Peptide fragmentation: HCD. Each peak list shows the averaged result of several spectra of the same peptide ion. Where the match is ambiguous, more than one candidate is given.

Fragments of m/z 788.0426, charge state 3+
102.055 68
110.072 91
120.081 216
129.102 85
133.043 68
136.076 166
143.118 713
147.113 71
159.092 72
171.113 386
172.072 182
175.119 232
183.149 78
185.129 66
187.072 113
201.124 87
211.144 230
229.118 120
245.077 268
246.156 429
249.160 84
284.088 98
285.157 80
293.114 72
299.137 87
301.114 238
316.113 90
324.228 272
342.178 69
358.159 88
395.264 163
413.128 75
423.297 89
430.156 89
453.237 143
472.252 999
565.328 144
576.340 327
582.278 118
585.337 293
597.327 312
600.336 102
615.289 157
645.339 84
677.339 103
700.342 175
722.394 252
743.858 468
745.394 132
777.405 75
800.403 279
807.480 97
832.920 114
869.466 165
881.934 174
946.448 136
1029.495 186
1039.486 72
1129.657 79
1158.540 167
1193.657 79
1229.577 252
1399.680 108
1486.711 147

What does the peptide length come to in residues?
21 amino acid residues.

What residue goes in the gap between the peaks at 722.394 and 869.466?
The gap equals 147.072 and corresponds to phenylalanine (F), which has a residue mass of 147.068.

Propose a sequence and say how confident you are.
AVNGEEYLSGLAEC[Carbamidomethyl]FHLPEAR
How sure: 0.99
Other candidates: nothing close

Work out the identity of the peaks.
y1 (175.119), y2 (246.156), y4 (472.252), y5 (585.337), y6 (722.394), y7 (869.466), y8 (1029.495), y9 (1158.540), y10 (1229.577), y10^2+ (615.289), y12 (1399.680), y12^2+ (700.342), y13 (1486.711), y13^2+ (743.858), y14^2+ (800.403), y15^2+ (881.934), y16^2+ (946.448), y18^2+ (1039.486), b2 (171.113), b3 (285.157), b4 (342.178), a2 (143.118), internal NG (172.072), internal LP-28 (183.149), internal LA (185.129), internal GE (187.072), internal LS (201.124), internal LP (211.144), internal EY (293.114), internal NGE (301.114), internal GEE (316.113), internal NGEE (430.156), E immonium (102.055), H immonium (110.072), F immonium (120.081), C(cam) immonium (133.043), Y immonium (136.076)

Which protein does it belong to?
Acetate kinase (ackA, P0A6A3), residues 23 to 43.

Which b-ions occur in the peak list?
b2, b3 and b4.

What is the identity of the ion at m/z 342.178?
Peak at m/z 342.178, assigned b4: the first 4 residues (AVNG), charge 1+.

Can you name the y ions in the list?
y1, y2, y4, y5, y6, y7, y8, y9, y10, y12, y13, y14, y15, y16 and y18.